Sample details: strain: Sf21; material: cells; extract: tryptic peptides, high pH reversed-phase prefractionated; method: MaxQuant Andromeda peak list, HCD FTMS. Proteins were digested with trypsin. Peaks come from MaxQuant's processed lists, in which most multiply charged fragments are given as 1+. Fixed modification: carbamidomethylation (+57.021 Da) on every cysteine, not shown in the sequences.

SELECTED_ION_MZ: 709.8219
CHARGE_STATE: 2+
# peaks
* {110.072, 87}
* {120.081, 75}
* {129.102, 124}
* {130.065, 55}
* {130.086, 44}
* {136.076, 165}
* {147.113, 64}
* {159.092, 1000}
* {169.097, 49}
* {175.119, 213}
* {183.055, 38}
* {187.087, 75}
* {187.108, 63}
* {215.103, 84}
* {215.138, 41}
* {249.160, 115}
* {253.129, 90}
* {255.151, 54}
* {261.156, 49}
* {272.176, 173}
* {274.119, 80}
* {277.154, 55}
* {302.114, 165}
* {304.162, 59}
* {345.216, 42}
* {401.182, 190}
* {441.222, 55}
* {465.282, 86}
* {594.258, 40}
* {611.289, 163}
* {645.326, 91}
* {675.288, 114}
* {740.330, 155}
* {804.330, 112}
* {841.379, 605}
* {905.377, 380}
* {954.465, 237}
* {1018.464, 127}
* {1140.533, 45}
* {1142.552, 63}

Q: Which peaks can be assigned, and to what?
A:
ion	m/z
imm(H)	110.07
imm(W)	159.09
y1	175.12
a2	187.11
b2	215.10
internal LT	215.14
internal DW-CO	274.12
internal DW	302.11
y2	304.16
b3	401.18
y3	441.22
y9-NH3²⁺	594.26
y5-CH4SO	611.29
y5	675.29
y6-CH4SO	740.33
y6	804.33
y7-CH4SO	841.38
y7	905.38
y8-CH4SO	954.47
y8	1018.46

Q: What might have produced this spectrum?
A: VDWLTESM(+15.99)HER, very strong